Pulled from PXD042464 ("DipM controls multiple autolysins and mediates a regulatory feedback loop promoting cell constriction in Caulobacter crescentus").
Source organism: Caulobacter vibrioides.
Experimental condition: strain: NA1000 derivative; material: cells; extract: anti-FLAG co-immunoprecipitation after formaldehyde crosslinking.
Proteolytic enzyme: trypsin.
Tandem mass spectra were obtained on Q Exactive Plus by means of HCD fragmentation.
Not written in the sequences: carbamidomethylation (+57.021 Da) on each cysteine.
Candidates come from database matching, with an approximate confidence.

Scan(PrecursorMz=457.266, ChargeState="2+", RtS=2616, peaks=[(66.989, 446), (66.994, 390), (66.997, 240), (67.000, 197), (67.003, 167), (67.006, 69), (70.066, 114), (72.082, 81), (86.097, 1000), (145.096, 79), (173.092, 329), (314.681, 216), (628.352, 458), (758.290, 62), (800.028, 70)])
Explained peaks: y5 (628.352), y5(2+) (314.681), b2 +TA (173.092), a2 (145.096), imm(P) (70.066), imm(L/I) (86.097)
Candidate: TAIPGLWR (highly likely)
Modified residues: none
Theoretical neutral mass: 912.5181 Da
Share of listed intensity explained: 56%
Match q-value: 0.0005
From protein: N-acyl-D-glucosamine 2-epimerase (CCNA_03732, A0A0H3CCZ1)
Protein positions: 342-349
Taxon: Caulobacter vibrioides
Precursor neutral mass: 912.517 Da
Order not fixed by the main ion series: T1-A2, P4-R8